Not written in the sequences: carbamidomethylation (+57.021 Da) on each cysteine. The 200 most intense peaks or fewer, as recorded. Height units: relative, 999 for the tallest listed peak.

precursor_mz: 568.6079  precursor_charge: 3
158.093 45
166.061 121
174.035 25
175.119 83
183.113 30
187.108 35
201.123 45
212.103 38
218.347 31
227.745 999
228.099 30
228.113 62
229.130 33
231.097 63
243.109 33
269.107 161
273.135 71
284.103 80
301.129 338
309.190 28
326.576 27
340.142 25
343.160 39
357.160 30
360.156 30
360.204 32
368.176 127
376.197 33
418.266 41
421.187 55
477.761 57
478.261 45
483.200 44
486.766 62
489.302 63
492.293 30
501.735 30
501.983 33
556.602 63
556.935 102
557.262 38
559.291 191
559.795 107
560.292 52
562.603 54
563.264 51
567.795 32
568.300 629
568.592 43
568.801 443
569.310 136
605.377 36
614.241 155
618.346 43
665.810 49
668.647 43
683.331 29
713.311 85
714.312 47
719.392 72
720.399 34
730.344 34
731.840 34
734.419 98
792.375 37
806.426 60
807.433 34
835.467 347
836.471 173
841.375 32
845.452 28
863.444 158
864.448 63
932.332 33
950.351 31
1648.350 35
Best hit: MHVMDVQGSTEASAIK (0.99)
Modified residues: none | Intensity explained: 21% | Backbone bonds with an ion: 10 of 15 | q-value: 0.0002 | Precursor neutral mass: 1702.802 Da | Order not shown by the fragments: M1-H2, M4-D5, S13-K16
Annotated peaks:
269.107 → b(2)
863.444 → y(9)
614.241 → b(5)
368.176 → b(3)
713.311 → b(6)
719.392 → y(7)
864.448 → y(9) isotope
489.302 → y(5)
806.426 → y(8)
421.187 → b(7)++
562.603 → prec-H2O+++
714.312 → b(6) isotope
201.123 → y(4)-NH3++
483.200 → int HVMD
618.346 → y(6)
418.266 → y(4)
343.160 → int DVQ
720.399 → y(7) isotope
807.433 → y(8) isotope
841.375 → b(7)
360.204 → y(7)++
357.160 → b(6)++

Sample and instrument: Cleaved with trypsin. Fragmentation was done with HCD.